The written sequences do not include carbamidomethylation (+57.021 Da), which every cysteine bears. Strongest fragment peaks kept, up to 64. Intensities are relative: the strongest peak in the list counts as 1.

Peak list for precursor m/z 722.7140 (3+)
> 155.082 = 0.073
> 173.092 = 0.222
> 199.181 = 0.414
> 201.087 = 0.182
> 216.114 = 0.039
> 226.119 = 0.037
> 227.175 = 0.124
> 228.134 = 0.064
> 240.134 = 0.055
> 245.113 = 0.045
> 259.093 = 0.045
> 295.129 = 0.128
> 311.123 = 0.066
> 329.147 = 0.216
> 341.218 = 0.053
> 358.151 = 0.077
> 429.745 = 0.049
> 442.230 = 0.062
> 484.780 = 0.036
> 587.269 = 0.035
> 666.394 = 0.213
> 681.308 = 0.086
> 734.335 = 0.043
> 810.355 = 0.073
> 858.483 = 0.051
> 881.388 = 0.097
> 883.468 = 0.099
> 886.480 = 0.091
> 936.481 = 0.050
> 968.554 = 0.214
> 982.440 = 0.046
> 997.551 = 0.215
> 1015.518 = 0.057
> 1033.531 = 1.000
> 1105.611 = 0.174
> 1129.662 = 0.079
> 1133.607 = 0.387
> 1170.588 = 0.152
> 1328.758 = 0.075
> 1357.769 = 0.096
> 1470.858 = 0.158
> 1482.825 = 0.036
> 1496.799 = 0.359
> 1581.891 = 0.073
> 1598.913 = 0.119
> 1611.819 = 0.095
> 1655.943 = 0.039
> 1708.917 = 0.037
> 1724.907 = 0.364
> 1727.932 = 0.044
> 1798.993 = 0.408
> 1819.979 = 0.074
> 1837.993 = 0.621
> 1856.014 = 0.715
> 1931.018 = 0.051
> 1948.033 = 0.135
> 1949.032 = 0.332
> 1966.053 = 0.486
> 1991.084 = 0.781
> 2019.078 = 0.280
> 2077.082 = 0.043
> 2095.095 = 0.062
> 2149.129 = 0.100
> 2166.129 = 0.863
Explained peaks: 173.092 = a2; 199.181 = internal-LL-CO; 201.087 = b2; 227.175 = internal-LL; 311.123 = y2; 329.147 = b3; 442.230 = b4; 666.394 = internal-PIRIAD; 883.468 = b8; 936.481 = y8; 1015.518 = y9-H2O; 1033.531 = y9; 1105.611 = a10; 1133.607 = b10; 1170.588 = y10; 1482.825 = b13-NH3; 1496.799 = y13; 1611.819 = y14; 1724.907 = y15; 1798.993 = b16; 1819.979 = y16-H2O; 1837.993 = y16; 1856.014 = b17; 1948.033 = y17-H2O; 1949.032 = y17-NH3; 1966.053 = y17; 1991.084 = a18; 2019.078 = b18; 2077.082 = y18-H2O; 2095.095 = y18; 2166.129 = parent
First choice: AEQLLDRGIHPIRIADGYE - firm
Modifications: none
Monoisotopic mass: 2165.1229 Da
Precursor mass error: -1.3 ppm
Share of listed intensity explained: 78%
Cleavages seen: 13 of 18
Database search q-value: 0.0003
Source protein: T-complex protein 1 subunit epsilon (CCT5, P48643)
Protein positions: 120-138
Protein's organism: Homo sapiens
Order not fixed by the main ion series: R7-G8, I12-D16

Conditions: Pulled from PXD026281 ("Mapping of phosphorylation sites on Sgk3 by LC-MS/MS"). The sample was prepared from Homo sapiens. Conditions of this sample: strain: HEK 293T cells (expression host); material: purified recombinant Sgk3 protein; extract: GluC digest. Proteolysis: Glu-C. The spectra were recorded on Q Exactive. Note that fragments of known charge are reported as if singly charged.